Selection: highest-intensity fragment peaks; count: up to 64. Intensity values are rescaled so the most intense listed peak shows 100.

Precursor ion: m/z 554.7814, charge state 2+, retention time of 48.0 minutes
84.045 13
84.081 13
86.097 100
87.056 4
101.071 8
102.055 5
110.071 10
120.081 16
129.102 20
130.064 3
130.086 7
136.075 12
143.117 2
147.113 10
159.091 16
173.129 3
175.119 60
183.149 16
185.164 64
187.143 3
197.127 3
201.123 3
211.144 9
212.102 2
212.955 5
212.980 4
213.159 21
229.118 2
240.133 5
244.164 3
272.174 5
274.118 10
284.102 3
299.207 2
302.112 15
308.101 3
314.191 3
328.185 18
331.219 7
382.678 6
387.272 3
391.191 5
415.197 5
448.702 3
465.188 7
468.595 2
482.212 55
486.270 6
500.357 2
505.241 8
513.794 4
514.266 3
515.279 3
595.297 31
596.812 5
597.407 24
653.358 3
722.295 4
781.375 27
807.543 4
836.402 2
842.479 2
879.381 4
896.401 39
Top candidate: VLDWIC[Trioxidation]RR
Certainty: 0.90
Other possibilities: none in contention
Chemical formula: C47H77N15O14S
Theoretical neutral mass: 1107.5495 Da
Explained intensity: 68%
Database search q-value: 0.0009
From protein: Phosphoenolpyruvate carboxykinase [GTP], mitochondrial (PCK2, F1MDS3)
Protein's organism: Bos taurus
Neutral mass: 1107.548 Da
Order taken from the database: none
Identified fragments: 86.097 [imm(L/I)], 159.091 [imm(W)], 175.119 [y1], 185.164 [a2], 201.123 [internal-LD-CO], 213.159 [b2], 229.118 [internal-LD], 274.118 [internal-DW-CO], 302.112 [internal-DW], 308.101 [internal-C[Trioxidation]R], 314.191 [y2-NH3], 328.185 [b3], 331.219 [y2], 382.678 [y5-NH3++], 391.191 [y5++], 415.197 [internal-LDW], 448.702 [y6++], 465.188 [y3-NH3], 482.212 [y3], 486.270 [a4], 505.241 [y7++], 514.266 [b4], 595.297 [y4], 781.375 [y5], 879.381 [y6-NH3], 896.401 [y6]

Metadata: Sample origin: Bos taurus. Recorded for this sample: strain: German Holstein; material: kidney cortex and medulla; medium: total mixed ration, 15% crude protein. Digestion protease: trypsin. The measurements were made on Q Exactive HF.